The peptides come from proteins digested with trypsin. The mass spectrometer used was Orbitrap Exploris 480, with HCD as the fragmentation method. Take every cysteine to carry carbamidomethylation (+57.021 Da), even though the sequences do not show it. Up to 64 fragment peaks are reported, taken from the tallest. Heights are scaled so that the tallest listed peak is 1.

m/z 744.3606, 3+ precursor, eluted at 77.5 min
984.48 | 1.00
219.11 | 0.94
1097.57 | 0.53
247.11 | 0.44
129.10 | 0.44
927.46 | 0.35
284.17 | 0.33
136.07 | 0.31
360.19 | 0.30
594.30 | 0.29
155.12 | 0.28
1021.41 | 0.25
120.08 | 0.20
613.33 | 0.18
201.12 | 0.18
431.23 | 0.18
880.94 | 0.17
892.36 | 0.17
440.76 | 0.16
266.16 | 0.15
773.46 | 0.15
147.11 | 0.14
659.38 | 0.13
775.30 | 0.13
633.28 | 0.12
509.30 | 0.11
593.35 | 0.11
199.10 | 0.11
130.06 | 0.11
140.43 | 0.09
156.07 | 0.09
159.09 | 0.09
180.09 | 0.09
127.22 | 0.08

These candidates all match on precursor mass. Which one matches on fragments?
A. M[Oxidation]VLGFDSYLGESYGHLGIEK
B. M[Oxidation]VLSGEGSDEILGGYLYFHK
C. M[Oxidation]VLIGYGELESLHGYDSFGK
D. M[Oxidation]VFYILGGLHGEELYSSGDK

B
The matched b and y ions number 2 for A, 11 for B, 2 for C and 2 for D.

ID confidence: 0.99
Peak identities:
F immonium	120.08
y1-H2O	129.10
Y immonium	136.07
y1	147.11
LS internal	201.12
a2	219.11
b2	247.11
y2-H2O	266.16
y2	284.17
b3	360.19
y3	431.23
y4	594.30
b6	633.28
b9	892.36
y7	927.46
y8	984.48
b10	1021.41
y9	1097.57